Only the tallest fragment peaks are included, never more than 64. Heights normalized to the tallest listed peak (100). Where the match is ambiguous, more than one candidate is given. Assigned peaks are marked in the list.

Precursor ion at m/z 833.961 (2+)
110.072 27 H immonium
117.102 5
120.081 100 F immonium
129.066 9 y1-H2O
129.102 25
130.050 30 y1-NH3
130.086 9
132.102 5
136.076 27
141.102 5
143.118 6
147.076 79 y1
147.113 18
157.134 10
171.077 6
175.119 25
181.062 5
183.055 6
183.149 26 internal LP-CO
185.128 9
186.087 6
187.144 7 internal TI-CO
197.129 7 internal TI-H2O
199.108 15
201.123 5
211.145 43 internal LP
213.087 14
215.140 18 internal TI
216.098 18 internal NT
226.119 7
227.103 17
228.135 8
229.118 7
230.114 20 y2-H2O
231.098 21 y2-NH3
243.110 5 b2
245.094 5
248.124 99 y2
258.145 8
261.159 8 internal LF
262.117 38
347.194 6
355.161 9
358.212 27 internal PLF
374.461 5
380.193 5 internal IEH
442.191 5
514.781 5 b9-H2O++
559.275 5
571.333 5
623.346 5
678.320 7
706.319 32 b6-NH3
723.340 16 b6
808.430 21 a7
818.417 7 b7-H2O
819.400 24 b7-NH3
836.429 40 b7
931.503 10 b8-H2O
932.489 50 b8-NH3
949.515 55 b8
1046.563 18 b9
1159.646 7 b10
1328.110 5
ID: QNTIEHLLPLFLTQ (prob. 99%)
Mods: none | Matched intensity: 71% | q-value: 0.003

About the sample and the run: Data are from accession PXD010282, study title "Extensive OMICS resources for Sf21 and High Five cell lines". The study covers Spodoptera frugiperda and Trichoplusia ni. Experimental condition: strain: Sf21; material: cells; extract: tryptic peptides, high pH reversed-phase prefractionated; method: MaxQuant Andromeda peak list, HCD FTMS. The digest was prepared with trypsin. Note that fragments of known charge are reported as if singly charged.